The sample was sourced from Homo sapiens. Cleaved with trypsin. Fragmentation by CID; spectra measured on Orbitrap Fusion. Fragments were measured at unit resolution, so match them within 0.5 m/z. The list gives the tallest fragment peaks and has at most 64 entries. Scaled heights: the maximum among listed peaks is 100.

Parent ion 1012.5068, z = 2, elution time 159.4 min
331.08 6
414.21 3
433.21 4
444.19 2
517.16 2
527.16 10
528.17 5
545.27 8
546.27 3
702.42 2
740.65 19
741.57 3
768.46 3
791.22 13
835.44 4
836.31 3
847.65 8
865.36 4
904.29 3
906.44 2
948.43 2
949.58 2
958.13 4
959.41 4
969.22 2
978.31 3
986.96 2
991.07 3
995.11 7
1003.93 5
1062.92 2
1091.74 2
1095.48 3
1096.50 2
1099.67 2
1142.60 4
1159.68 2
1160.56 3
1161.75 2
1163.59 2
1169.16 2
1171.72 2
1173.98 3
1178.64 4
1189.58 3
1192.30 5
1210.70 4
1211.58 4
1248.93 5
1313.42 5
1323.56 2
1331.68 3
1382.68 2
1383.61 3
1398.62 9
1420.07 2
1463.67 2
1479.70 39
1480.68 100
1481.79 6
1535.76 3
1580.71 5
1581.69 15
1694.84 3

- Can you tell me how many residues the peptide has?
  Residue count: 16.

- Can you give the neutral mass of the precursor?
  2022.999 Da, i.e. (m/z − 1.00728) × 2.

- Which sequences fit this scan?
  C[+57.0215]GILTPGDDFLC[+57.0215]LEGK[+229.1629]
Reliability: 99%
Also possible: n/a

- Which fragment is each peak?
  331.08 b3
433.21 y2
444.19 b4
517.16 a5
527.16 b5-H2O
740.65 y11(2+)
791.22 y12(2+)
835.44 y5
948.43 y6
1095.48 y7
1096.50 y7 13C
1189.58 b11
1210.70 y8
1382.68 y10
1479.70 y11
1580.71 y12

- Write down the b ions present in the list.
  b3, b4 and b11.

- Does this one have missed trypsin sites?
  The peptide contains none.